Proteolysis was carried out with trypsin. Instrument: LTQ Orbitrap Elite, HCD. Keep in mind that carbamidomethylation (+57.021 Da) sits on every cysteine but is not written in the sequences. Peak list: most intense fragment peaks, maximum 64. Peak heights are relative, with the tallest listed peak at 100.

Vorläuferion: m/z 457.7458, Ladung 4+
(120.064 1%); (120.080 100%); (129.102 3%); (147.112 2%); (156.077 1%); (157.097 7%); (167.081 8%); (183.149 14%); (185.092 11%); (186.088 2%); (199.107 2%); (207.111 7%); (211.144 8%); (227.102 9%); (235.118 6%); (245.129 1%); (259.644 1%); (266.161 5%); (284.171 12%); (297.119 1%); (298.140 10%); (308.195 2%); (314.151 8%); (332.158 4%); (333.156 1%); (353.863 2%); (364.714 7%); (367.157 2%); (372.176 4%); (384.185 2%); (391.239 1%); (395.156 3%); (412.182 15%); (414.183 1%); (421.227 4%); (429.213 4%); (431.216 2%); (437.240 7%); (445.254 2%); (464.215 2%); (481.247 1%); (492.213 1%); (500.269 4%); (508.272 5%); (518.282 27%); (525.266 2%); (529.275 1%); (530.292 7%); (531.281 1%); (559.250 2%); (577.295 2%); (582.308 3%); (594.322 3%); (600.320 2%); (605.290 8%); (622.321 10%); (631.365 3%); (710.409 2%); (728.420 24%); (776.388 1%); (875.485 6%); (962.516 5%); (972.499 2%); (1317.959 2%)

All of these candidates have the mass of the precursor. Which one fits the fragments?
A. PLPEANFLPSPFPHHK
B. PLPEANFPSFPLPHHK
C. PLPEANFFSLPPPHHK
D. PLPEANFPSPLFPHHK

B, which is PLPEANFPSFPLPHHK. How many b and y ions does each candidate match? 12 for A, 17 for B, 12 for C and 14 for D.

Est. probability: 0.99
Ion assignments:
120.080	imm(F)
129.102	y1-H2O+
147.112	y1+
157.097	internal PS-CO
167.081	internal PS-H2O
183.149	a2+
185.092	internal PS
186.088	internal AN
199.107	internal PE-CO
211.144	b2+
227.102	internal PE
235.118	internal PH
245.129	internal FP
259.644	y4++
266.161	y2-H2O+
284.171	y2+
298.140	internal PEA
308.195	b3+
314.151	internal FPS-H2O
332.158	internal FPS
333.156	internal ANF
353.863	y9+++
364.714	y6++
372.176	internal PHH
412.182	internal PEAN
421.227	y3+
429.213	internal PSFP
437.240	b4+
445.254	internal PLPH
500.269	y4-H2O+
508.272	b5+
518.282	y4+
530.292	y9++
559.250	internal PEANF
594.322	a6+
605.290	b6-NH3+
622.321	b6+
631.365	y5+
728.420	y6+
875.485	y7+
962.516	y8+